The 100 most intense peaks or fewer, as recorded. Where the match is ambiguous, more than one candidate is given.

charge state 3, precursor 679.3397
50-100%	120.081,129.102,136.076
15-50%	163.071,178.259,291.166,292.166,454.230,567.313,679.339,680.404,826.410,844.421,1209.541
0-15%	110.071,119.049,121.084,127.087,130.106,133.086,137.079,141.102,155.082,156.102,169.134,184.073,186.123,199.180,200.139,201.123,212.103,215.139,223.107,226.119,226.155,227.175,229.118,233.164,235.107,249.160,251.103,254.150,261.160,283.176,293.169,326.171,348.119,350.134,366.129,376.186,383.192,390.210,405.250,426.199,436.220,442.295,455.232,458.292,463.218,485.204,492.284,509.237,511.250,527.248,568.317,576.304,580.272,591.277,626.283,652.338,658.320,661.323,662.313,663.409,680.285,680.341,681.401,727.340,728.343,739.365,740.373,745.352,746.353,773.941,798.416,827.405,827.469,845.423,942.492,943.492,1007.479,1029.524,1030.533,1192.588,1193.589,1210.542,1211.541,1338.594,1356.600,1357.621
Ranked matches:
1. GPVEGAFSVYSDFLLYKSG (0.99)
Calculated mass: 2034.9939 Da
Mass error: +1.7 ppm
Bonds covered: 15 of 18
From protein: Cathepsin B (CTSB, P07858)
Residues: 247-265
Taxon: Homo sapiens
Order taken from the database: G1-P2, G5-A6, S18-G19
Annotated peaks:
163.071  y2
291.166  y3
454.230  y4
567.313  y5
827.469  y7
942.492  y8
1029.524  y9
1192.588  y10
155.082  b2
254.150  b3
383.192  b4
511.250  b6
658.320  b7
745.352  b8
844.421  b9
1007.479  b10
1209.541  b12
1356.600  b13
436.220  y4-H2O
727.340  b8-H2O
826.410  b9-H2O
1338.594  b13-H2O
127.087  a2
226.155  a3
679.339  precursor+++
199.180  internal-LL-CO
201.123  internal-VE-CO
223.107  internal-YS-CO
227.175  internal-LL
229.118  internal-VE
233.164  internal-FL-CO
235.107  internal-FS
251.103  internal-YS
261.160  internal-FL
292.166  internal-YK
326.171  internal-PVE
348.119  internal-YSD-H2O
350.134  internal-SDF
366.129  internal-YSD
376.186  internal-DFL
405.250  internal-LYK
463.218  internal-SDFL
492.284  internal-LYKS
120.081  immonium F
136.076  immonium Y
121.084  immonium F 13C
137.079  immonium Y 13C
293.169  internal-YK 13C
455.232  y4 13C
568.317  y5 13C
728.343  b8-H2O 13C
746.353  b8 13C
845.423  b9 13C
943.492  y8 13C
1030.533  y9 13C
1193.589  y10 13C
1210.542  b12 13C
1211.541  b12 13C2

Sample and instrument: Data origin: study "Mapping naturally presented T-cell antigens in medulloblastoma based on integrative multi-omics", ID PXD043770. The specimen is from Homo sapiens. Recorded for this sample: material: brain tumor tissue; clinical group: medulloblastoma; extract: HLA class II immunoprecipitation (Tü39 and L243). No digest: the peptides were measured without adding a protease. Instrument: Orbitrap Fusion Lumos; fragmentation: HCD.